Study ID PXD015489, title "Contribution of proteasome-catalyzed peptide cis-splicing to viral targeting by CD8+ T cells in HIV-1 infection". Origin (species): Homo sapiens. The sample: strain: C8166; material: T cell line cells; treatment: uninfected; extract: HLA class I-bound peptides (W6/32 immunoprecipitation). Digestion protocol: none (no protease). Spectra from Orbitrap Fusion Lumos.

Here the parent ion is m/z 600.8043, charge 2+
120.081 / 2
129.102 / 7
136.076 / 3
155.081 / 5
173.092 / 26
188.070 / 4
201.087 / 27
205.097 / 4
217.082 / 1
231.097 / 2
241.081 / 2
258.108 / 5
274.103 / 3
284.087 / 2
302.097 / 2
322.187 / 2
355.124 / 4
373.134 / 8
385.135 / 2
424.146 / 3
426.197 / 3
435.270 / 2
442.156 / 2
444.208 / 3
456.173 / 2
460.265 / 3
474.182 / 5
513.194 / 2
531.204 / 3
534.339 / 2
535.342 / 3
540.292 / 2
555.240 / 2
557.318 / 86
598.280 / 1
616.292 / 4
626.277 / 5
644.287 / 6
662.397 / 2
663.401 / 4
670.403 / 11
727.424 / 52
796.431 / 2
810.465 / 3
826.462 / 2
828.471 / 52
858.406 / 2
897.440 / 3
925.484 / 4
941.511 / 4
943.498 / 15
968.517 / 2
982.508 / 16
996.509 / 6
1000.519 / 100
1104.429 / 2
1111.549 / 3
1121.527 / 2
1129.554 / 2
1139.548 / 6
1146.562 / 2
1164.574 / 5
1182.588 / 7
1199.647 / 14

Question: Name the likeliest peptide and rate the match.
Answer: AEGDTGLPRVW
How sure: confident, 99%
Runners-up: none in contention

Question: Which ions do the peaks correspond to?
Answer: y1 205.10, y3 460.27, y4 557.32, y5 670.40, y6 727.42, y7 828.47, y8 943.50, y9 1000.52, y10 1129.55, b2 201.09, b3 258.11, b4 373.13, b5 474.18, b6 531.20, b7 644.29, b9 897.44, b10 996.51, y4-NH3 540.29, y7-H2O 810.47, y8-H2O 925.48, y9-H2O 982.51, y10-H2O 1111.55, b4-H2O 355.12, b5-H2O 456.17, b6-H2O 513.19, b7-H2O 626.28, a2 173.09, a7 616.29, a10 968.52, internal DT 217.08, internal GDT 274.10, internal EGD-H2O 284.09, internal EGD 302.10

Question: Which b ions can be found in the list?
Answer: b2, b3, b4, b5, b6, b7, b9 and b10.

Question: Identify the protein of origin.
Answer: Ubiquitin carboxyl-terminal hydrolase 19 (USP19, O94966), residues 920 to 930.

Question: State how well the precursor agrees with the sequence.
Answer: The computed m/z is 600.8040; the error is therefore +0.5 ppm.

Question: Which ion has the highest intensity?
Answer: The m/z 1000.519 peak is y9, meaning the last 9 residues (GDTGLPRVW), charge 1+.